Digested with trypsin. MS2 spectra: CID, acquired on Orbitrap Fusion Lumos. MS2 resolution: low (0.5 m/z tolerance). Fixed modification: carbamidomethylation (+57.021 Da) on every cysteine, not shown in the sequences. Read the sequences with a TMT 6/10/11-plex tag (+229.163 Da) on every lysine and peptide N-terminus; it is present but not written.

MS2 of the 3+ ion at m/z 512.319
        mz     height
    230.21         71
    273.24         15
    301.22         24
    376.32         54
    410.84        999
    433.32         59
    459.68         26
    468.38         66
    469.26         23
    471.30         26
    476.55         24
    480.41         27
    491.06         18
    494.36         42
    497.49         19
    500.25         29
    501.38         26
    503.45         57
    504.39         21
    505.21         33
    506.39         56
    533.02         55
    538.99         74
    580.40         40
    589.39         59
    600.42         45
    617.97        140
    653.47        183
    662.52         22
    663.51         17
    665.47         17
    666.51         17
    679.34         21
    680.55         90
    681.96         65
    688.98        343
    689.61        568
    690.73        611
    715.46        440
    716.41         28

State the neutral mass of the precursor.
Computed: 1533.935 Da. Method: (m/z − 1.00728) × 3.

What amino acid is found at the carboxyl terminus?
It is lysine (K).

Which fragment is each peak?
[(410.84, "y3++"), (715.46, "b5"), (617.97, "y7++"), (468.38, "y4++"), (589.39, "y6++"), (533.02, "y5++"), (376.32, "y1"), (600.42, "b4"), (716.41, "b5 isotope"), (471.30, "b3"), (301.22, "b1")]

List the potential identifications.
#1 AGIEDSKK [99%]

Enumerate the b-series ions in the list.
b1, b3, b4 and b5.

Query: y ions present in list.
y1, y3, y4, y5, y6 and y7.

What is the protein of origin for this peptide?
PCI domain-containing protein 2 (PCID2, Q5JVF3), residues 158 to 165.